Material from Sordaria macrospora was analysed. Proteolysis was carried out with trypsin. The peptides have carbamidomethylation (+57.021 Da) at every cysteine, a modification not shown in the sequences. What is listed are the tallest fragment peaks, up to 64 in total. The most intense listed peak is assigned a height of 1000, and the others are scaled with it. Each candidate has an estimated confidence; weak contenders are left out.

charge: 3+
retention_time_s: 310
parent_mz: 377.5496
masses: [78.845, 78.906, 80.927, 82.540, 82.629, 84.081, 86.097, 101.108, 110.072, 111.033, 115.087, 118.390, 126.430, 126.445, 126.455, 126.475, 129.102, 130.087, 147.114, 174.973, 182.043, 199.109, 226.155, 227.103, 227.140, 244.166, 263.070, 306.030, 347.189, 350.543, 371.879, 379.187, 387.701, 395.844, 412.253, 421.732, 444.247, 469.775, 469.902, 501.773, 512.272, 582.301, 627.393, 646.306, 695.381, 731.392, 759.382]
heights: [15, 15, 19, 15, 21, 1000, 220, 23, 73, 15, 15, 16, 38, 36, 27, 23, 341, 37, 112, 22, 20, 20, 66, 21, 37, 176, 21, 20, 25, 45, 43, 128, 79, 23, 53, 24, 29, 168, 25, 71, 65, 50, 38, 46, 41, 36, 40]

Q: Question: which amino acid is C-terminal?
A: Lysine (K).

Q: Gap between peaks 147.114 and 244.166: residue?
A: Gap 97.052: proline (P), residue mass 97.053.

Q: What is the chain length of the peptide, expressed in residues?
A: Length: 9 residues.

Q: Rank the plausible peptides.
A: KDM[Oxidation]LNRIPK
P(correct): 99%

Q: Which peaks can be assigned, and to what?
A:
immonium K-NH3	84.081
immonium L/I	86.097
a1	101.108
y1-H2O	129.102
y1-NH3	130.087
y1	147.114
y2-H2O	226.155
b2-NH3	227.103
y2-NH3	227.140
y2	244.166
parent-NH3(3+)	371.879
b6-NH3(2+)	379.187
b6(2+)	387.701
b7(2+)	444.247
y8-CH4SO(2+)	469.775
y8(2+)	501.773
y5	627.393

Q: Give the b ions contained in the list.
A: b6 and b7.

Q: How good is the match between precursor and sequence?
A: The deviation from the calculated m/z of 377.5499 is -0.7 ppm.

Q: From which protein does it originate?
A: Vacuolar proton pump subunit B (SMACR_06242, A0A8S8ZRD6), residues 464 to 472.

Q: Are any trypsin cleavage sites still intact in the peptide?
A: Cleavage was missed after K1 and R6, for a total of 2.